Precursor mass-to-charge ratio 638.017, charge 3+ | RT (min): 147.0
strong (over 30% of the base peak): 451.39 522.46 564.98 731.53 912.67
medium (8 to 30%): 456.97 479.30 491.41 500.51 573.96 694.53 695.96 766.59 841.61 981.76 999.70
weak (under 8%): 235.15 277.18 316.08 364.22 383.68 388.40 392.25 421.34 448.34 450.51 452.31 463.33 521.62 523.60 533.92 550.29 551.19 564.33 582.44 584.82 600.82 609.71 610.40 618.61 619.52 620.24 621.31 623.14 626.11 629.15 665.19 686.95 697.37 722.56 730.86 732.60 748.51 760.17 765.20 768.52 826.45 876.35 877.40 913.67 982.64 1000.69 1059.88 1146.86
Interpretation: [TMTpro]-FIEFASFEDAK[TMTpro]
Assignment confidence: confident
Share of listed intensity explained: 67%; Backbone bonds with an ion: 7 of 10; Measured neutral mass: 1911.029 Da
Annotation: 451.39 [y1], 522.46 [y2], 766.59 [y4], 694.53 [b3], 841.61 [b4], 912.67 [b5], 456.97 [b5^2], 999.70 [b6], 500.51 [b6^2], 1146.86 [b7], 573.96 [b7^2], 695.96 [b9^2], 619.52 [y3-H2O], 748.51 [y4-H2O], 491.41 [b6-H2O^2], 564.98 [b7-H2O^2], 523.60 [y2 iso1]

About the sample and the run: Derived from Homo sapiens. The sample: strain: HEK293T; material: cell lysate, soluble fraction after heating; treatment: thermal gradient 42-62 °C (PISA). Digestion enzyme: trypsin. Tandem mass spectra were obtained on Orbitrap Eclipse by means of CID fragmentation. Fragment masses are of low resolution, good to about 0.5 m/z.